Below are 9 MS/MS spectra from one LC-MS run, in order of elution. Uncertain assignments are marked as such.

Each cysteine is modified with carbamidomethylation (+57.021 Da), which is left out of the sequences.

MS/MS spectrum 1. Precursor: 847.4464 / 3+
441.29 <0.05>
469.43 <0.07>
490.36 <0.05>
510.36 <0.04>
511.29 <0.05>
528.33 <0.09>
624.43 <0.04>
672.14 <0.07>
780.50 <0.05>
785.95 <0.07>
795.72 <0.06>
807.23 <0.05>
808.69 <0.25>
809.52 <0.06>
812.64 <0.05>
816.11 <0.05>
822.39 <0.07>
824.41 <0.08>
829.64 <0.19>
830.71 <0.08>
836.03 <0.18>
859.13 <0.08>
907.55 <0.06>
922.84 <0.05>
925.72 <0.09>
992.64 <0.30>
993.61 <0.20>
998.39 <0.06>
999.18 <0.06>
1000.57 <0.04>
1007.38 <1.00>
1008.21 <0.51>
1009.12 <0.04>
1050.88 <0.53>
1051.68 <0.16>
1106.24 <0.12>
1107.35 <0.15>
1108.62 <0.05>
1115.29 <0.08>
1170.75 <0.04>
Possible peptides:
1) PSQQSPAQTPAQQAKPVAQQPGPAK: good
Modifications: none | Elemental formula: C109H178N34O36 | Calculated monoisotopic mass: 2539.3143 Da | Organism: Mus musculus | Stretches of unproven order: P1-Q4, P6-Q8, P10-K15, P16-Q20, P21-K25
Peak assignments: 1007.38 y20^2, 1050.88 y21^2, 992.64 y10, 808.69 y16^2, 993.61 y10 13C, 528.33 b5, 859.13 y17^2, 824.41 b8, 469.43 y5, 907.55 b9-18, 511.29 b5-17, 441.29 b4, 510.36 b5-18

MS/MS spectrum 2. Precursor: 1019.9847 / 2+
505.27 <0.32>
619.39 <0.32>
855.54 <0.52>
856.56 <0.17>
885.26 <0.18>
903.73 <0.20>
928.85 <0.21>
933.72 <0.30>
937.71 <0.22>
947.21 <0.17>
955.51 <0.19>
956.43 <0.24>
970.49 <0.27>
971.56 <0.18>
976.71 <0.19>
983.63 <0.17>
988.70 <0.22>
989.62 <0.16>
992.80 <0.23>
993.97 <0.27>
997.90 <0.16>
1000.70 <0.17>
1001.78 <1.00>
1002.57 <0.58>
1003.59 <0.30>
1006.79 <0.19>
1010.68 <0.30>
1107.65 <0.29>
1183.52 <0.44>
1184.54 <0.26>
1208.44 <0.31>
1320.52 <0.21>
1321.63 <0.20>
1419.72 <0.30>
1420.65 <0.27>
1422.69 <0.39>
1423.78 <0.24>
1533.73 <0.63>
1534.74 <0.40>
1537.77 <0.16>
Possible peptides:
1) ATAGAEDTLTHDHVNPSSSK picked at isotope +1: firm
Modifications: none | Elemental formula: C83H132N26O34 | Calculated monoisotopic mass: 2036.9399 Da | Organism: Mus musculus | Stretches of unproven order: A1-T2, A3-E6, T8-L9, P16-K20
Peak assignments: 1533.73 b15, 855.54 y8, 1183.52 b12, 1534.74 b15 13C, 1422.69 y13, 505.27 y5, 619.39 y6, 1208.44 y11, 1010.68 p-18^2, 933.72 y18^2, 1419.72 b14, 1107.65 y10, 970.49 y9, 1420.65 b14 13C, 1184.54 b12 13C, 1423.78 y13 13C, 1320.52 b13, 971.56 y9 13C, 856.56 y8 13C, 1537.77 y14

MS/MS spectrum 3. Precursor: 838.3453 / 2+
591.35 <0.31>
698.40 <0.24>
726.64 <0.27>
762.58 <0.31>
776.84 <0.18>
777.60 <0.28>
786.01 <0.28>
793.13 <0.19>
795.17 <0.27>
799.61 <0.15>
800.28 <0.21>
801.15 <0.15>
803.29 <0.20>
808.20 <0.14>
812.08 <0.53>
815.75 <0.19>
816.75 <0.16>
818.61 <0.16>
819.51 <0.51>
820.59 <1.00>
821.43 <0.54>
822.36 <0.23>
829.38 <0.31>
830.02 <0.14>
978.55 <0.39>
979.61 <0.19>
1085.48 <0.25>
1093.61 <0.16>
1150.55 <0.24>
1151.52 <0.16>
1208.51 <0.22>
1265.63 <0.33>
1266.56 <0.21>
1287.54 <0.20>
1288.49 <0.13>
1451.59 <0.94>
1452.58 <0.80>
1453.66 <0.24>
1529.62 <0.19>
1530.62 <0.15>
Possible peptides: no reliable match

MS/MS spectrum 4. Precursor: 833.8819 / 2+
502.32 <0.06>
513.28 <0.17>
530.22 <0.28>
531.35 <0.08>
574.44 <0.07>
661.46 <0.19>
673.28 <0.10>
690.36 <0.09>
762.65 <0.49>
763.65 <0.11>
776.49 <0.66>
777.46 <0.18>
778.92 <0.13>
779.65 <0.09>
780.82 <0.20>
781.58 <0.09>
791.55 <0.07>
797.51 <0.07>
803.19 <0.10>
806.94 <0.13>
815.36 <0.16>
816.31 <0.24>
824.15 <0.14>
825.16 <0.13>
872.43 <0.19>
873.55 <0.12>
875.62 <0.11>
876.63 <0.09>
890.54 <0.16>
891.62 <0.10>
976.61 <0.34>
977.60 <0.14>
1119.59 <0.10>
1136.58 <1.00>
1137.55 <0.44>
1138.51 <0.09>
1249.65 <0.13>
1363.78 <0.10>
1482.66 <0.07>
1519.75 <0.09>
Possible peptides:
1) AACNICTVDSDQLAK picked at isotope +1: firm
Modifications: only the fixed ones | Elemental formula: C66H112N20O26S2 | Calculated monoisotopic mass: 1664.7498 Da | Organism: Mus musculus | Stretches of unproven order: D11-A14
Peak assignments: 1136.58 y10, 776.49 y7, 762.65 y13^2, 1137.55 y10 13C, 976.61 y9, 530.22 b5, 661.46 y6, 872.43 b8-18, 777.46 y7 13C, 513.28 b5-17, 890.54 b8, 977.60 y9 13C, 1249.65 y11, 875.62 y8, 1119.59 y10-17, 673.28 b6-17, 891.62 b8 13C, 1363.78 y12, 690.36 b6, 1519.75 b14, 531.35 b5 13C, 791.55 b7, 574.44 y5, 502.32 a5

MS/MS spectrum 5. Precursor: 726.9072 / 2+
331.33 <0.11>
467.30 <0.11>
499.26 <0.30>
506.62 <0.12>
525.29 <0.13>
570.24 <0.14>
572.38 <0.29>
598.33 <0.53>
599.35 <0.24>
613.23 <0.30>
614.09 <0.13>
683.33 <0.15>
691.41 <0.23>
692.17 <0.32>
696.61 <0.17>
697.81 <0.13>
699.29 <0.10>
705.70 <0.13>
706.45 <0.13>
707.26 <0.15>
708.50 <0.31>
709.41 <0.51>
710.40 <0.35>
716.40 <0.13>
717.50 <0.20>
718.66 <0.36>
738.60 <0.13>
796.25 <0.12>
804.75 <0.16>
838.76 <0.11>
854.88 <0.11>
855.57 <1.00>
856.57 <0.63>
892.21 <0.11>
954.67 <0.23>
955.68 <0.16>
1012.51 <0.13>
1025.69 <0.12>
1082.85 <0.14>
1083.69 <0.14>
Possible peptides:
1) DLAAGAVPAN[+0.9840]LKPSK: good
Modifications: deamidation on N10 | Elemental formula: C64H109N17O21 | Calculated monoisotopic mass: 1451.7984 Da | Organism: Mus musculus | Stretches of unproven order: D1-L2, A3-G5, P8-N10, L11-K12, P13-K15
Peak assignments: 855.57 y8, 856.57 y8 13C, 598.33 b7, 613.23 y13^2, 499.26 b6, 572.38 y5, 599.35 b7 13C, 954.67 y9, 955.68 y9 13C, 1025.69 y10, 331.33 y3

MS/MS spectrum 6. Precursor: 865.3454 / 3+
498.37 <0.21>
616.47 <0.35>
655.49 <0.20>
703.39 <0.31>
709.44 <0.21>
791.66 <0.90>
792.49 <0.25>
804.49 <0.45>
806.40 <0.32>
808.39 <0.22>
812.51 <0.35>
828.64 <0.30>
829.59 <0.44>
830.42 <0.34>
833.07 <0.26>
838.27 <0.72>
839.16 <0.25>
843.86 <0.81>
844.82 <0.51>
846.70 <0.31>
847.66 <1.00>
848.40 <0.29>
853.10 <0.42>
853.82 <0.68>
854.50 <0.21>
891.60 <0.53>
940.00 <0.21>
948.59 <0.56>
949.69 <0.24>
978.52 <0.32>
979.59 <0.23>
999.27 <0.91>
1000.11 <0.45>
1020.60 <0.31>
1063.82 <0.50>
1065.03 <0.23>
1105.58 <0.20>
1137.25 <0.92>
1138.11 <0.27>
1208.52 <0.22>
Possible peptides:
1) CCM[+15.9949]ETNSLGNTSDESETYHWR picked at isotope +1: good
2) CCM[+15.9949]ETNSLGN[+0.9840]TSDESETYHWR: speculative
Either deamidation, or the instrument picked a heavier isotope.
Modifications: oxidation on M3 | Elemental formula: C103H153N31O42S3 | Calculated monoisotopic mass: 2591.9952 Da | Organism: Mus musculus | Stretches of unproven order: S7-L8, G9-T11, S12-E14, E16-Y18, H19-R21
Peak assignments (first sequence): 1137.25 y19^2, 999.27 y17^2, 791.66 y13^2, 948.59 y16^2, 891.60 y6, 1063.82 y18^2, 812.51 b6, 978.52 y7, 979.59 y7 13C, 808.39 b14^2, 498.37 y3, 655.49 y10^2

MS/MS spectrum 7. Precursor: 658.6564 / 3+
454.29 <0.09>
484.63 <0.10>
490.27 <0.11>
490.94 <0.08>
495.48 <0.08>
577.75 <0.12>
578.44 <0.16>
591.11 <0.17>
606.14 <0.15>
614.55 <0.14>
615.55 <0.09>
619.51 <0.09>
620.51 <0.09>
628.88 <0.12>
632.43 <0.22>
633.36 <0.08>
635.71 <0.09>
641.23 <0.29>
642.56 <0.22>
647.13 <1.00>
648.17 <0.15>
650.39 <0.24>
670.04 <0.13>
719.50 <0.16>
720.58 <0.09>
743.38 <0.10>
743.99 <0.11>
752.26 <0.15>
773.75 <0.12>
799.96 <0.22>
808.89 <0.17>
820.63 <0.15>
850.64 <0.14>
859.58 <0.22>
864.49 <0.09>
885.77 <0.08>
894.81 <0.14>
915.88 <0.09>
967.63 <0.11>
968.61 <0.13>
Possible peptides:
1) DAATIM[+15.9949]QPYFTSN[+0.9840]GLVTK: good
Modifications: oxidation on M6 and deamidation on N13 | Elemental formula: C87H136N20O30S | Calculated monoisotopic mass: 1972.9452 Da | Organism: Mus musculus | Stretches of unproven order: D1-A2, A3-I5, M6-Y9, N13-K18
Peak assignments: 632.43 y6, 719.50 y7, 820.63 y8, 752.26 y13^2, 894.81 y16^2, 577.75 b10^2, 967.63 y9, 484.63 y9^2, 454.29 b5-18, 619.51 b6 or b11-18^2, 720.58 y7 13C, 633.36 y6 13C

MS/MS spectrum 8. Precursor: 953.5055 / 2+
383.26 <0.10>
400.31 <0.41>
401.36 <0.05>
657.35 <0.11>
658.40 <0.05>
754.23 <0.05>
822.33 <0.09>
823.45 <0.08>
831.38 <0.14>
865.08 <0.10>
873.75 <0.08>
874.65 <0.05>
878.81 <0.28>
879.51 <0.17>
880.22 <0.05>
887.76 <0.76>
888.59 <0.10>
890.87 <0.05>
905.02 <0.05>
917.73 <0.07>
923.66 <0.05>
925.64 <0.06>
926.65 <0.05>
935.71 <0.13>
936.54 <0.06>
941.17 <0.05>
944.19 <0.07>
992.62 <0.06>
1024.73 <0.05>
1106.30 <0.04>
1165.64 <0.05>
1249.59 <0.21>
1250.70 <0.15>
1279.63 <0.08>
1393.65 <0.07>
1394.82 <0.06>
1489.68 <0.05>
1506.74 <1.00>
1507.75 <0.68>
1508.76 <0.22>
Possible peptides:
1) VDSILLTHIGDDNLPGIN: good
Modifications: none | Elemental formula: C83H136N22O29 | Calculated monoisotopic mass: 1904.9844 Da | Organism: Mus musculus | Cleavage: one end was not made by the enzyme | Stretches of unproven order: V1-H8, G10-D12, P15-G16
Peak assignments: 1506.74 b14, 887.76 b17^2, 1507.75 b14 13C, 400.31 y4, 879.51 b8, 831.38 b16^2, 383.26 y4-17, 1279.63 b12, 1393.65 b13, 1394.82 b13 13C, 992.62 b9, 1489.68 b14-17, 401.36 y4 13C

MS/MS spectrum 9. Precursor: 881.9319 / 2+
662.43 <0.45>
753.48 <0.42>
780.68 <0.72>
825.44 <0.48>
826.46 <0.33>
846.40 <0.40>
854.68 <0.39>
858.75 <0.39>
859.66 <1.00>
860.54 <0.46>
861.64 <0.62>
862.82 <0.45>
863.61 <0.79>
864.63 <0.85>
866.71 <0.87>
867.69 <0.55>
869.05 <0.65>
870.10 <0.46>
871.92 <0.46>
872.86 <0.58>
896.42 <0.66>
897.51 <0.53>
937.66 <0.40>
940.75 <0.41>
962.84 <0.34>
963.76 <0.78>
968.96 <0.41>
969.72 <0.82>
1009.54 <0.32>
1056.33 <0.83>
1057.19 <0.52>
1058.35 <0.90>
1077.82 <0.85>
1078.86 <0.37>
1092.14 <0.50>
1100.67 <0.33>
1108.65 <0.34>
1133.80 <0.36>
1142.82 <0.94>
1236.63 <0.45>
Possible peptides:
1) DSPIIQVLAYDADEGR picked at isotope +1: good
Modifications: none | Elemental formula: C76H120N20O28 | Calculated monoisotopic mass: 1760.8581 Da | Organism: Mus musculus | Stretches of unproven order: D1-S2, P3-I5, D11-R16
Peak assignments: 780.68 y14^2, 896.42 y8, 872.86 p-18^2, 825.44 y7, 662.43 y6, 1236.63 y11, 753.48 b7, 937.66 b9, 1108.65 y10, 1100.67 b10, 1009.54 y9

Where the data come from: This one is from Mus musculus. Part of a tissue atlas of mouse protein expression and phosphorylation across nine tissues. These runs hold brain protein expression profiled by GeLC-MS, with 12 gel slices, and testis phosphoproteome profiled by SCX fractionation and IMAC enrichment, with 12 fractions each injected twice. Experimental condition: run type: fraction series; material: brain; extract: whole proteome, in-gel tryptic digest; fraction: 1. The protease used was trypsin. These are CID spectra acquired on LTQ Orbitrap. Fragment masses are of low resolution, good to about 0.5 m/z.